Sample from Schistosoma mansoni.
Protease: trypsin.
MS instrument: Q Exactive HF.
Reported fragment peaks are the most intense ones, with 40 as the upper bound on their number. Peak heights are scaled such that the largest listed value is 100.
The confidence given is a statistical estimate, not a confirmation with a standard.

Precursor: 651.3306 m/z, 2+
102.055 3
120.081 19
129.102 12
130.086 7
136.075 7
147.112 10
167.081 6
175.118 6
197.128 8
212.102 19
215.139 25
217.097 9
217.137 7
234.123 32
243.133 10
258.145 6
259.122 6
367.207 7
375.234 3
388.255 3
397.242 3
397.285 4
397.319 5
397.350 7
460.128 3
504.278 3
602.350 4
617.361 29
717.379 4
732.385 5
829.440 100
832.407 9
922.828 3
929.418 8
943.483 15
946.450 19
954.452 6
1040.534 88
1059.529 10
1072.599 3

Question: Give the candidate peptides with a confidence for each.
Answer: ELLNDDDVLQK
Est. probability: 99%

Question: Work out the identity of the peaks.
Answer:
102.055  a1
129.102  y1-H2O
130.086  y1-NH3
147.112  y1
215.139  a2
243.133  b2
258.145  y2-NH3
388.255  y3
460.128  internal-NDDD
602.350  y5
717.379  y6
832.407  y7
929.418  y8-NH3
946.450  y8
1059.529  y9

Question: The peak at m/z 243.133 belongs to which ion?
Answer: Ion: b2. m/z: 243.133. Corresponds to the first 2 residues (EL), charge 1+.

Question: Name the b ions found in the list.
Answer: b2.

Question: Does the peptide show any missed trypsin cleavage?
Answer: Zero missed sites.